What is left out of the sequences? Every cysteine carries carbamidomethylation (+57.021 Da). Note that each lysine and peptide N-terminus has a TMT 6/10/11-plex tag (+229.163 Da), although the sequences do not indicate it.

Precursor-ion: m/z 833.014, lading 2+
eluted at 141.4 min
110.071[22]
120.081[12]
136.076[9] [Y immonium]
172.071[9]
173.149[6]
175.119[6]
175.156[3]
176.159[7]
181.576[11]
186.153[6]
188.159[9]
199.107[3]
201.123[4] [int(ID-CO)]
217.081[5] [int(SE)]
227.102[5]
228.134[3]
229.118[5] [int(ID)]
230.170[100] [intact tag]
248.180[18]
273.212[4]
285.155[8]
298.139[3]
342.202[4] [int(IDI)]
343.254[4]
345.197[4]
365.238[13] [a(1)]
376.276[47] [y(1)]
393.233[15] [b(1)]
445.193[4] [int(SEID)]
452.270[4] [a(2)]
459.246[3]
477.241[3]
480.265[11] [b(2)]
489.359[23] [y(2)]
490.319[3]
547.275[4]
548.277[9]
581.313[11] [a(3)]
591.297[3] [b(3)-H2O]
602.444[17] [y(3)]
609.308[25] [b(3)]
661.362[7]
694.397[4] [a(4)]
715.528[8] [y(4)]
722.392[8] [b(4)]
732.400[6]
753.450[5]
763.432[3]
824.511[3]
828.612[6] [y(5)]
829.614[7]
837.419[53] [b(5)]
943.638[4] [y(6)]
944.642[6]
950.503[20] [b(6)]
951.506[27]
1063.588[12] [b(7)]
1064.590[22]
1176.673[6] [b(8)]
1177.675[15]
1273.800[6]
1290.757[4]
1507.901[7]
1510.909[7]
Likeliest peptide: YSEIDIILLK, firm
Chemical formula: C73[13C]8H135N13[15N]2O21; Calculated mass: 1664.0166 Da; Share of listed intensity explained: 59%; Backbone bonds with an ion: 9 of 9; Protein: Transportin-2 (Tnpo2, Q99LG2); Residues: 308-317; Species: Mus musculus; Measured neutral mass: 1664.013 Da

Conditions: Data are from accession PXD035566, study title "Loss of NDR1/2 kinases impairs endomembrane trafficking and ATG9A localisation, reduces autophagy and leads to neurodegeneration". Source organism: Mus musculus. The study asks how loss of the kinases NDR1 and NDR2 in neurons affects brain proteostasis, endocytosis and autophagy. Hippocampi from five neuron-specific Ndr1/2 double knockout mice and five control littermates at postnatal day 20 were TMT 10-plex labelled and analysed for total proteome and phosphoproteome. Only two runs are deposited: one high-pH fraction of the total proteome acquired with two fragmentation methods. Sample details: strain: C57BL/6J background; material: hippocampus; time: postnatal day 20; extract: total proteome (phospho-enrichment flow-through), high-pH reversed-phase fraction; tmt mix: 5 control and 5 Ndr1/2 double knockout hippocampi; fraction: high-pH fraction 4. Proteolytic enzyme: trypsin. Spectra were acquired by HCD fragmentation; the instrument was Orbitrap Eclipse.